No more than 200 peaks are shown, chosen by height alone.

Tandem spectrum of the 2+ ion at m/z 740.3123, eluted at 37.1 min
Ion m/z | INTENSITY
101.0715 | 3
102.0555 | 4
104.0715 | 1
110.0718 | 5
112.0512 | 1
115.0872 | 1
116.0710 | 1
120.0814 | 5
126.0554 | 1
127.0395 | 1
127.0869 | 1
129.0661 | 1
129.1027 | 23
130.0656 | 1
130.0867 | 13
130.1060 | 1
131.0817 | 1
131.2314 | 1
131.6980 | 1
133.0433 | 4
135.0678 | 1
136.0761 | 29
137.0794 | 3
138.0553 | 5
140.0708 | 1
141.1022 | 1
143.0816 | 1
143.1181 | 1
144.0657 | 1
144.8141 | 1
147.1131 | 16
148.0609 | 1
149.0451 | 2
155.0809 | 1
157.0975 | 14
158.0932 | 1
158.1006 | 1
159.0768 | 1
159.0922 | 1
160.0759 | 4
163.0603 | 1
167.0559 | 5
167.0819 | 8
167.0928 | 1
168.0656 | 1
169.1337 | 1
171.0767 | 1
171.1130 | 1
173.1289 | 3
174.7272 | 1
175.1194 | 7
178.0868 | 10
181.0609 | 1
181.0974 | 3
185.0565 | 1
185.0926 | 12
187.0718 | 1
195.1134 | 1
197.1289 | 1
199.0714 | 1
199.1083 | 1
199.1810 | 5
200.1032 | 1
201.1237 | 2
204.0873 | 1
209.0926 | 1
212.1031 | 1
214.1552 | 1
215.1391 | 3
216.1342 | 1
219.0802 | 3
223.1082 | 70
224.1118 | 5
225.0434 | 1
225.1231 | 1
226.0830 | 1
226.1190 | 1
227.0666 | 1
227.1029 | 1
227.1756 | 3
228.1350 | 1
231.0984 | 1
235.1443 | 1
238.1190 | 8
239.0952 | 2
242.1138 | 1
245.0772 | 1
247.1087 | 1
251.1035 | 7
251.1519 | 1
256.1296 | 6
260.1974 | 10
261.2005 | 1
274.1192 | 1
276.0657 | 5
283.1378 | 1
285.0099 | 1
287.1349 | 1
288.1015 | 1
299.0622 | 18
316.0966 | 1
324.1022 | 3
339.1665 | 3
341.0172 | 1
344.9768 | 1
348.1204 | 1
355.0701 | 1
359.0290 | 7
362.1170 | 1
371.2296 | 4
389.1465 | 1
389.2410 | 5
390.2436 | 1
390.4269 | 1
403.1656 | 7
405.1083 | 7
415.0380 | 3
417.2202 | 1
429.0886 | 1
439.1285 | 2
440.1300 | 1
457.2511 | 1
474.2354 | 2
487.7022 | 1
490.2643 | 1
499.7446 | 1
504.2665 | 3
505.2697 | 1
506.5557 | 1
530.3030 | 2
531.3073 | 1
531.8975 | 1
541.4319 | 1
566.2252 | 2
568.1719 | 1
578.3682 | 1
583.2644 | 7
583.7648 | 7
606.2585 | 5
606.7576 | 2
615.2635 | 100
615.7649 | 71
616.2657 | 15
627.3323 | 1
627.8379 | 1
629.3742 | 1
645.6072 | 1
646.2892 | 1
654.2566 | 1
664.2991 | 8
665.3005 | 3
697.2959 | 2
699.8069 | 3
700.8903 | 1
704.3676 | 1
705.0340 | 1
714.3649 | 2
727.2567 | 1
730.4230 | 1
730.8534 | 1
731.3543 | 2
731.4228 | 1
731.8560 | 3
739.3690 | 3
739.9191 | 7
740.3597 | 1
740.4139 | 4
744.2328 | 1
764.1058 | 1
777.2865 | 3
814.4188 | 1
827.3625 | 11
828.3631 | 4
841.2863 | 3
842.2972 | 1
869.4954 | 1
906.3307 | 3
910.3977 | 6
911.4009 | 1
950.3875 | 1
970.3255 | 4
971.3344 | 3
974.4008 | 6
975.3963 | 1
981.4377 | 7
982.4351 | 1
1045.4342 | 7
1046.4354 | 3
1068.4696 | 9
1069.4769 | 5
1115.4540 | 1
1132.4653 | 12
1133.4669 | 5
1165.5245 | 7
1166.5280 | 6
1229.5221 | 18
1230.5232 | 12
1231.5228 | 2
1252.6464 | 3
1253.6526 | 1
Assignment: SYPSAM[Oxidation]YC[Carbamidomethyl]DELK 99%
Matched intensity: 73%
Backbone bonds with an ion: 10 of 11
Protein's organism: Homo sapiens
Measured neutral mass: 1478.610 Da
Order not fixed by the main ion series: S1-Y2
Peak annotations: y1 = 147.11, y2 = 260.20, y3 = 389.24, y4 = 504.27, y5 = 664.30, y6 = 827.36, y7 = 974.40, y7^2 = 487.70, y8 = 1045.43, y9 = 1132.47, y10 = 1229.52, y10^2 = 615.26, b2 = 251.10, y1-18 = 129.10, y1-17 = 130.09, y3-18 = 371.23, y5-18 = 646.29, y7-64 = 910.40, y8-64 = 981.44, y9-64 = 1068.47, y10-64 = 1165.52, y10-64^2 = 583.26, y10-18^2 = 606.26, a2 = 223.11, SA-28 internal = 131.08, PS-28 internal = 157.10, SA internal = 159.08, PS-18 internal = 167.08, PS internal = 185.09, AM[Oxidation] internal = 219.08, DE-18 internal = 227.07, PSA-18 internal = 238.12, DE internal = 245.08, PSA internal = 256.13, C[Carbamidomethyl]D internal = 276.07, YC[Carbamidomethyl] internal = 324.10, PSAM[Oxidation] internal = 403.17, C[Carbamidomethyl]DE internal = 405.11, YC[Carbamidomethyl]D internal = 439.13, PSAM[Oxidation]Y internal = 566.23, YC[Carbamidomethyl]DE internal = 568.17, imm E = 102.06, imm C(cam) = 133.04, imm Y = 136.08, y1-18+i = 130.11, imm Y+i = 137.08, PS-28 internal+i = 158.10, a2+i = 224.11, y2+i = 261.20, y3+i = 390.24, YC[Carbamidomethyl]D internal+i = 440.13, y4+i = 505.27, y10-64^2+i = 583.76, y10-18^2+i = 606.76, y10^2+i = 615.76, y10^2+2i = 616.27, y5+i = 665.30, y6+i = 828.36, y7-64+i = 911.40, y7+i = 975.40, y8-64+i = 982.44, y8+i = 1046.44, y9-64+i = 1069.48, y9+i = 1133.47, y10-64+i = 1166.53, y10+i = 1230.52, y10+2i = 1231.52

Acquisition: In terms of species, the sample is from Homo sapiens. Sample details: material: plasma; extract: strong anion exchange eluate, 1.6 M NaCl, chondroitinase ABC; method: Q Exactive, HCD. Ion dissociation was performed by HCD.